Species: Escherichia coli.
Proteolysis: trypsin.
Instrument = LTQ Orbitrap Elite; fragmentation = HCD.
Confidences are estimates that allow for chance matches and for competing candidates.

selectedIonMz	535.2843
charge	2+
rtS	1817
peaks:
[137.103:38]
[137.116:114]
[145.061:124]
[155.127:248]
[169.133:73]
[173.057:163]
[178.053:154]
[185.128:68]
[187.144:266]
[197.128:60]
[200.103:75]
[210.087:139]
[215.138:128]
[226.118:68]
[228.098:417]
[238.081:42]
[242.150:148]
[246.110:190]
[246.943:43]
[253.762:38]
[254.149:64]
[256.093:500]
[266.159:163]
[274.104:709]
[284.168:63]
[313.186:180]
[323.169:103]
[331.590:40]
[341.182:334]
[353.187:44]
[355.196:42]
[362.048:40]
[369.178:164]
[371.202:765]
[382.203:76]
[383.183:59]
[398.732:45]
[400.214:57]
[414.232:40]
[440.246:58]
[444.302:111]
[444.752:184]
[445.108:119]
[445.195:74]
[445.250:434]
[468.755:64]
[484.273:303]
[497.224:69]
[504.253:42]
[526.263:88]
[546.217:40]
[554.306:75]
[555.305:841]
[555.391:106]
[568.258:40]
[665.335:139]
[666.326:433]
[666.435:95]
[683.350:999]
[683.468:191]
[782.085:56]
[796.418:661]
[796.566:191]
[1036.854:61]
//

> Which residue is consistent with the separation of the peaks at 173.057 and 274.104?
For a gap of 101.047, the match is threonine (T), with residue mass 101.048.

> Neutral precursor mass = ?
The neutral mass is 1068.554 Da, from (m/z − 1.00728) × 2.

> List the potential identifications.
DGTLQALSEK[+8.0142] [firm]

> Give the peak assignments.
155.127  y1+
284.168  y2+
371.202  y3+
484.273  y4+
555.305  y5+
398.732  y7++
173.057  b2+
274.104  b3+
137.116  y1-H2O+
266.159  y2-H2O+
353.187  y3-H2O+
440.246  y8-H2O++
468.755  y9-H2O++
256.093  b3-H2O+
369.178  b4-H2O+
497.224  b5-H2O+
568.258  b6-H2O+
145.061  a2+
246.110  a3+
526.263  parent-H2O++
185.128  internal-AL
187.144  internal-TL-CO
197.128  internal-TL-H2O
200.103  internal-QA
215.138  internal-TL
242.150  internal-LQ
313.186  internal-LQA
400.214  internal-GTLQ
414.232  internal-TLQA

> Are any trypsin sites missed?
None.

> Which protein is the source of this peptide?
L-cystine-binding protein TcyJ (tcyJ, P0AEM9), residues 249 to 258.